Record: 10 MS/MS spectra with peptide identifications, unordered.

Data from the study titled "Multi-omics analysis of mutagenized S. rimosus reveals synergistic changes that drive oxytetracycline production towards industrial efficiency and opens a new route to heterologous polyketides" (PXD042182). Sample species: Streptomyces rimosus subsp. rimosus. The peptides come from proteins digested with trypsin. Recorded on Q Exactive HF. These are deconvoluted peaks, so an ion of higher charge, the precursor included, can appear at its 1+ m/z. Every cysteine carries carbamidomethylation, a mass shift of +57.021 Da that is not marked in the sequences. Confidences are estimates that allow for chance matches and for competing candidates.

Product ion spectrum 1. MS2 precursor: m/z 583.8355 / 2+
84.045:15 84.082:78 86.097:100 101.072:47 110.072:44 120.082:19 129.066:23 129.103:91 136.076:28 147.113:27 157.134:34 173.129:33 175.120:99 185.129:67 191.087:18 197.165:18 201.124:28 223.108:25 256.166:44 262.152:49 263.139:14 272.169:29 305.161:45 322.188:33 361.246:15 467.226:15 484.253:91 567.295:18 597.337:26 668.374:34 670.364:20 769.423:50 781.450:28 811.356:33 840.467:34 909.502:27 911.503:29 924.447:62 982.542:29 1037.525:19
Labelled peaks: 175.120 (y1) | 484.253 (y4) | 597.337 (y5) | 668.374 (y6) | 769.423 (y7) | 840.467 (y8) | 911.503 (y9) | 982.542 (y10) | 185.129 (b2) | 256.166 (b3) | 467.226 (y4-NH3) | 157.134 (a2) | 86.097 (imm. L/I)
Possible identities:
* LAAAATALPPDR (90%)
Formula: C51H87N15O16

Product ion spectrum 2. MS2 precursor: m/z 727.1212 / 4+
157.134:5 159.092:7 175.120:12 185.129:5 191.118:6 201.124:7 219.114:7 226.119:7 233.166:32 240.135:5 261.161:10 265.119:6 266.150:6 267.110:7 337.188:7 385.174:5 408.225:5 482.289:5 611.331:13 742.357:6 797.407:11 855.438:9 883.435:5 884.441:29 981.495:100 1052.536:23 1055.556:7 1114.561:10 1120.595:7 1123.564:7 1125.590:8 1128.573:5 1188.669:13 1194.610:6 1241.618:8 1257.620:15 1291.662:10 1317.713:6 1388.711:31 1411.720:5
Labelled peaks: 175.120 (y1) | 611.331 (y5) | 797.407 (y6) | 884.441 (y7) | 981.495 (y8) | 1052.536 (y9) | 1123.564 (y10) | 1194.610 (y11) | 1291.662 (y12) | 261.161 (b2) | 1388.711 (b13) | 233.166 (a2) | 201.124 (internal-LS) | 240.135 (internal-PAA) | 266.150 (internal-PPA) | 337.188 (internal-PPAA) | 408.225 (internal-PPAAA) | 159.092 (imm. W)
Possible identities:
* FLSDTVLLTGHGFEPPAAAPSWGHLER (90%)
Formula: C134H197N35O38

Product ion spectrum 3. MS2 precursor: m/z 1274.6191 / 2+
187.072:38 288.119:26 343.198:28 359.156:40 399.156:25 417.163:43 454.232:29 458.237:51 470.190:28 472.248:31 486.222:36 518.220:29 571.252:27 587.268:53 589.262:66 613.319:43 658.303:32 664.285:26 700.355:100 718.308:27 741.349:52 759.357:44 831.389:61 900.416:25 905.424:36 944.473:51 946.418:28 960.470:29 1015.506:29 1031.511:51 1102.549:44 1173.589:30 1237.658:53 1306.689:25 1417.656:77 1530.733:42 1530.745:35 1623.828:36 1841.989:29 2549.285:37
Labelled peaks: 664.285 (y7) | 905.424 (y10) | 343.198 (b4) | 472.248 (b5) | 700.355 (b7) | 960.470 (b9) | 1031.511 (b10) | 1102.549 (b11) | 1173.589 (b12) | 1417.656 (b14) | 1530.733 (b15) | 359.156 (y4-H2O) | 759.357 (y8-H2O) | 454.232 (b5-H2O) | 288.119 (internal-TGE) | 417.163 (internal-TGEE) | 589.262 (internal-PYAAAD)
Possible identities:
* ITAGELDPYAAADELIAGLTGEETAG (90%)
Formula: C110H174N26O43

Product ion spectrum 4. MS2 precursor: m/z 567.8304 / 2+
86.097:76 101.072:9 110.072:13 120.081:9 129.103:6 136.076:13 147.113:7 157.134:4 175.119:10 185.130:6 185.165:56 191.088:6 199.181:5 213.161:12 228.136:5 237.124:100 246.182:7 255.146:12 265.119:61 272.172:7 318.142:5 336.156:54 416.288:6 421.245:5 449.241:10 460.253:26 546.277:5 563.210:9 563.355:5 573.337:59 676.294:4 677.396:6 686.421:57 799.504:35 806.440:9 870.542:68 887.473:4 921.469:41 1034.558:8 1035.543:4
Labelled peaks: 175.119 (y1) | 272.172 (y2) | 460.253 (y4) | 573.337 (y5) | 686.421 (y6) | 799.504 (y7) | 870.542 (y8) | 265.119 (b2) | 336.156 (b3) | 449.241 (b4) | 255.146 (y2-NH3) | 318.142 (b3-H2O) | 237.124 (a2) | 421.245 (a4) | 157.134 (internal-AL-CO) | 185.130 (internal-AL) | 86.097 (imm. L/I) | 136.076 (imm. Y)
Possible identities:
* TYALIISTPR (99%)
Formula: C52H87N13O15

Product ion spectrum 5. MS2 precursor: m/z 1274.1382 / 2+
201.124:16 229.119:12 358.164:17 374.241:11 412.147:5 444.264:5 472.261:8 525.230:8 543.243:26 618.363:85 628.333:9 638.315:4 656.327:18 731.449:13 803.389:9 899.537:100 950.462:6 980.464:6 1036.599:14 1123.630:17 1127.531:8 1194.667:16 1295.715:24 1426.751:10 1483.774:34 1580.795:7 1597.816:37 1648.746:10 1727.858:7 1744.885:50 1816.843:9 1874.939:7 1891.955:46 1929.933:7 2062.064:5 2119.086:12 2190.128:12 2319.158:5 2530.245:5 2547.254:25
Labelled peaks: 374.241 (y4) | 618.363 (y6) | 731.449 (y7) | 899.537 (y9) | 1036.599 (y10) | 1123.630 (y11) | 1194.667 (y12) | 1295.715 (y13) | 1426.751 (y14) | 1483.774 (y15) | 1597.816 (y16) | 1744.885 (y17) | 1891.955 (y18) | 2062.064 (y20) | 2119.086 (y21) | 2190.128 (y22) | 2319.158 (y23) | 229.119 (b2) | 358.164 (b3) | 543.243 (b6) | 656.327 (b7) | 803.389 (b8) | 950.462 (b9) | 1648.746 (b16) | 1816.843 (b18) | 1929.933 (b19) | 1580.795 (y16-NH3) | 1727.858 (y17-NH3) | 1874.939 (y18-NH3) | 525.230 (b6-H2O) | 638.315 (b7-H2O) | 201.124 (a2) | 628.333 (a7) | 472.261 (internal-PFGGI)
Possible identities:
* DIEAGGLFFNGMTASHPALPFGGIK (99%)
Formula: C117H175N29O33S

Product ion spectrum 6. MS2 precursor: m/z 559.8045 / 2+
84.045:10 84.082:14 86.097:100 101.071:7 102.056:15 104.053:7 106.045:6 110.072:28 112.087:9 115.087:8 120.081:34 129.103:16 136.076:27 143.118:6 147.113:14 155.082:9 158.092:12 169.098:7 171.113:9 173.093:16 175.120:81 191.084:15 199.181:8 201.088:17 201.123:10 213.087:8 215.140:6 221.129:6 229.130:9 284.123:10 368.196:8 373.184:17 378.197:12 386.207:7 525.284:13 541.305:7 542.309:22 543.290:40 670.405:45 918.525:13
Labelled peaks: 175.120 (y1) | 670.405 (y5) | 918.525 (y7) | 201.088 (b2) | 158.092 (y1-NH3) | 284.123 (b3-H2O) | 173.093 (a2) | 84.045 (imm. E-H2O) | 86.097 (imm. L/I) | 102.056 (imm. E) | 112.087 (imm. R-NH3) | 120.081 (imm. F)
Possible identities:
* AETFPWLVR (90%)
Formula: C54H79N13O13

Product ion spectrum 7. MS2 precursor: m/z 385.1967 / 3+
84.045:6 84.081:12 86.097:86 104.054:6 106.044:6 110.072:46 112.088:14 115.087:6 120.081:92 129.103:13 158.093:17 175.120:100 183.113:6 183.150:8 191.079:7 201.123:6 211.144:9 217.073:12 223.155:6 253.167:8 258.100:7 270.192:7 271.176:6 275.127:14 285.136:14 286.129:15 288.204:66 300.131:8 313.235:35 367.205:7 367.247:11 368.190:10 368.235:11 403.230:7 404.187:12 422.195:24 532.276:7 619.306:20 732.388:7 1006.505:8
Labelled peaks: 175.120 (y1) | 288.204 (y2) | 403.230 (y3) | 532.276 (y4) | 619.306 (y5) | 732.388 (y6) | 1006.505 (y8) | 285.136 (b2) | 422.195 (b3) | 158.093 (y1-NH3) | 270.192 (y2-H2O) | 271.176 (y2-NH3) | 404.187 (b3-H2O) | 183.113 (internal-IS-H2O) | 201.123 (internal-IS) | 275.127 (internal-HH) | 84.045 (imm. E-H2O) | 86.097 (imm. L/I) | 110.072 (imm. H) | 112.088 (imm. R-NH3) | 120.081 (imm. F)
Possible identities:
* FHHISEDLR (99%)
Formula: C51H76N16O15

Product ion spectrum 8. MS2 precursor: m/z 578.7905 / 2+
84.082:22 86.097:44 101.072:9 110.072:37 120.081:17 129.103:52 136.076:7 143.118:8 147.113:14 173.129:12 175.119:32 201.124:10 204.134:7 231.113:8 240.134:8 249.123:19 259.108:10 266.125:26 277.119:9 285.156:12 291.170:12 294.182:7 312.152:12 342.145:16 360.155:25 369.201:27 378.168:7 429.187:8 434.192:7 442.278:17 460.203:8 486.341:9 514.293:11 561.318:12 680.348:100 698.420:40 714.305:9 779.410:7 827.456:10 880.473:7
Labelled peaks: 175.119 (y1) | 369.201 (y3) | 680.348 (y6) | 779.410 (y7) | 880.473 (y8) | 277.119 (b2) | 378.168 (b3) | 259.108 (b2-H2O) | 360.155 (b3-H2O) | 249.123 (a2) | 173.129 (internal-TV-CO) | 201.124 (internal-TV) | 110.072 (imm. H) | 120.081 (imm. F)
Possible identities:
* EFTVPVDHGR (99%)
Formula: C51H77N15O16

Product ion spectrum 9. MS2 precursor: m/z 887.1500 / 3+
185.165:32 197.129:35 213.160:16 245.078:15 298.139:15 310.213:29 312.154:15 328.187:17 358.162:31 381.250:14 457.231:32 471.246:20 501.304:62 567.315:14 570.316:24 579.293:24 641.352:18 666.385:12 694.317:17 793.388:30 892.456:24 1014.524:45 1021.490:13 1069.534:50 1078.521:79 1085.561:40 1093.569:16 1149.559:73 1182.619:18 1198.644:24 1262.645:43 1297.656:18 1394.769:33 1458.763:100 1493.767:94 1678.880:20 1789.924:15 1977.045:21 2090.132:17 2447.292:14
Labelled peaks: 501.304 (y5) | 1069.534 (y10) | 1182.619 (y11) | 1297.656 (y12) | 1493.767 (y14) | 1678.880 (y16) | 1977.045 (y19) | 2090.132 (y20) | 2447.292 (y23) | 213.160 (b2) | 328.187 (b3) | 457.231 (b4) | 570.316 (b5) | 1789.924 (y17-NH3) | 185.165 (a2) | 312.154 (internal-PVD) | 358.162 (internal-DEL) | 471.246 (internal-DELI)
Possible identities:
* IVDELIAVQGKPVDIGGYYQPSVAK (90%)
Formula: C122H195N29O37

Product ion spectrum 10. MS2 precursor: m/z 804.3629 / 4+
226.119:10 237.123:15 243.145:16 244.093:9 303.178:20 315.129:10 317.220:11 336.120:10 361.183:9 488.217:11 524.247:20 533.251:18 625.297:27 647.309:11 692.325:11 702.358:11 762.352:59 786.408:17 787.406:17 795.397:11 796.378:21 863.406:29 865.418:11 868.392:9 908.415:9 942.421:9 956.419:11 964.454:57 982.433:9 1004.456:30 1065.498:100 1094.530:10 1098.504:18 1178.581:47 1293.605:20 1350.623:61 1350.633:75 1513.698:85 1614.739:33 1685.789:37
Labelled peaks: 361.183 (y3) | 524.247 (y4) | 625.297 (y5) | 762.352 (y6) | 863.406 (y7) | 964.454 (y8) | 1065.498 (y9) | 533.251 (y9++) | 1178.581 (y10) | 1293.605 (y11) | 647.309 (y11++) | 1350.633 (y12) | 1513.698 (y13) | 1614.739 (y14) | 1685.789 (y15) | 1098.504 (b11) | 942.421 (y17-H2O++) | 244.093 (internal-GAD) | 315.129 (internal-AGAD) | 336.120 (internal-YGD)
Possible identities:
* AAGADAYNHNLNTSEATYGDITTTHTYADR (90%)
Formula: C135H200N40O52